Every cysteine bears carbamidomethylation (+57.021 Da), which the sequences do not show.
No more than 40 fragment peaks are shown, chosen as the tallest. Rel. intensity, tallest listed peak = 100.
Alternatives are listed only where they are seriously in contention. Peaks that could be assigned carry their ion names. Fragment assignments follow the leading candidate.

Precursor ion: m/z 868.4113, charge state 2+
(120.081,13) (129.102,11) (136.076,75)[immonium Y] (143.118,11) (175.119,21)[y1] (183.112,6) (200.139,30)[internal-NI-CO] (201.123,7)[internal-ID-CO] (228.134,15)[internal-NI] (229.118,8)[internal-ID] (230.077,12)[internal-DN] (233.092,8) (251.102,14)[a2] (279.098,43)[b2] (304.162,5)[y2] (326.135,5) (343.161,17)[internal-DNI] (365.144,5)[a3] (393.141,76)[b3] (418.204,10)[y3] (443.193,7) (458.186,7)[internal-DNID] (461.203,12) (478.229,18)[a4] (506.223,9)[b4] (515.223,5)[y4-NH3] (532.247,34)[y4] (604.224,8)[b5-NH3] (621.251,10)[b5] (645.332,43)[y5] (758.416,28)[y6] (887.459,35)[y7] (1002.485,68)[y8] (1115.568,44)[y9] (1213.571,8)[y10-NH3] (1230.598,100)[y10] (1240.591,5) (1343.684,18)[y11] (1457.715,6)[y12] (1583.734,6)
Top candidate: YDNIDLDEILNNER
Posterior probability: 99%
Modifications: none
Elemental formula: C73H114N20O29
Monoisotopic mass: 1734.8061 Da

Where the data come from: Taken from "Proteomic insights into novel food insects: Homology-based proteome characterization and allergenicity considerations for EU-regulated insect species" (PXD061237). Sample details: material: dried whole insect powder. The protease here was trypsin. Instrument | Q Exactive HF.